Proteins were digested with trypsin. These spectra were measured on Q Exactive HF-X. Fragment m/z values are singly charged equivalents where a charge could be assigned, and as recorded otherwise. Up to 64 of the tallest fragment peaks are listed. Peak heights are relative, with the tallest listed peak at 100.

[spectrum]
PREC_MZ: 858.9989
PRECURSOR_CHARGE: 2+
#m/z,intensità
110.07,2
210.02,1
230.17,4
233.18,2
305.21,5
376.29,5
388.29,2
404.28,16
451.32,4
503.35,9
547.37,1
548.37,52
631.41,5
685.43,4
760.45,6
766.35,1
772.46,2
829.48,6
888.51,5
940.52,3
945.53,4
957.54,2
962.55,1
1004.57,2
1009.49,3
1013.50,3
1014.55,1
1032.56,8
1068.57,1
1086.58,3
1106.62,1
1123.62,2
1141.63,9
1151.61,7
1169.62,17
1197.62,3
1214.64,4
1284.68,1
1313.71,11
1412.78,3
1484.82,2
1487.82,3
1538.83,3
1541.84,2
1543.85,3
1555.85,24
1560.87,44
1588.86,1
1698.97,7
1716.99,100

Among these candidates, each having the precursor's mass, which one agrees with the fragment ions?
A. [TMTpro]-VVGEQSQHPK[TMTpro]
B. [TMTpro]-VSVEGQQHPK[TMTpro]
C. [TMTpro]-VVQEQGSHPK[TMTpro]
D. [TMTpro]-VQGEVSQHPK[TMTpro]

C, namely [TMTpro]-VVQEQGSHPK[TMTpro]. Ion matches (b and y): 9 for A, 7 for B, 17 for C and 7 for D.

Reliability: confident, 99%
Assigned peaks:
110.07: imm. H
305.21: whole tag
376.29: a1
404.28: b1
451.32: y1
503.35: b2
548.37: y2
631.41: b3
685.43: y3
760.45: b4
772.46: y4
829.48: y5
888.51: b5
940.52: y6-17
945.53: b6
957.54: y6
1004.57: a7
1014.55: b7-18
1032.56: b7
1068.57: y7-18
1086.58: y7
1141.63: a8
1151.61: b8-18
1169.62: b8
1197.62: y8-17
1214.64: y8
1313.71: y9
1716.99: parent